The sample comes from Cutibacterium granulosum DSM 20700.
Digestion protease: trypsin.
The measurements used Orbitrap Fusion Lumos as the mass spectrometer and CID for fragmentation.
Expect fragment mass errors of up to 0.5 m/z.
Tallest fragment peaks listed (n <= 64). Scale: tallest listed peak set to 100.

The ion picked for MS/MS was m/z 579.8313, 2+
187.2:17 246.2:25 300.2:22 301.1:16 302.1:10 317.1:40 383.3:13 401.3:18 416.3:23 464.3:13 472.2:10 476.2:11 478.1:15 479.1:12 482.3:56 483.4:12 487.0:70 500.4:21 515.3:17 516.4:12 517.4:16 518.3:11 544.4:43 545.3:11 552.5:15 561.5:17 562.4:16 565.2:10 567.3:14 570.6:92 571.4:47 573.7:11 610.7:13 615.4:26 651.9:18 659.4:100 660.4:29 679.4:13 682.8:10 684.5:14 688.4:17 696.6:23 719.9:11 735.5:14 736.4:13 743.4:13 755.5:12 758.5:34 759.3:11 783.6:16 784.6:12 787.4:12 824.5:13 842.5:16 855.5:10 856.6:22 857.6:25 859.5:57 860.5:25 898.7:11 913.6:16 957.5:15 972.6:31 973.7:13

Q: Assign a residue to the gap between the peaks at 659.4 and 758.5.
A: Gap: 99.1 | Match: valine (V) | Residue mass: 99.1

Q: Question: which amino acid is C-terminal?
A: Arginine, written R.

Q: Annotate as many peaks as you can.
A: [(246.2, "y2"), (317.1, "y3"), (416.3, "y4"), (544.4, "y6"), (659.4, "y7"), (758.5, "y8"), (859.5, "y9"), (972.6, "y10"), (487.0, "y10^2+"), (187.2, "b2"), (401.3, "b4"), (500.4, "b5"), (615.4, "b6"), (743.4, "b8"), (842.5, "b9"), (913.6, "b10"), (383.3, "b4-H2O"), (482.3, "b5-H2O"), (824.5, "b9-H2O"), (472.2, "a5"), (300.2, "b3 or y3-NH3"), (570.6, "parent-H2O^2+"), (483.4, "b5-H2O iso1"), (545.3, "y6 iso1"), (660.4, "y7 iso1"), (759.3, "y8 iso1"), (860.5, "y9 iso1"), (973.7, "y10 iso1")]

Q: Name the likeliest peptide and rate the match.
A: SVLTVDGAVAAR (confidence 0.99)

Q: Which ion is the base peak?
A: The peak at m/z 659.4 comes from y7, that is, the last 7 residues (DGAVAAR), charge 1+.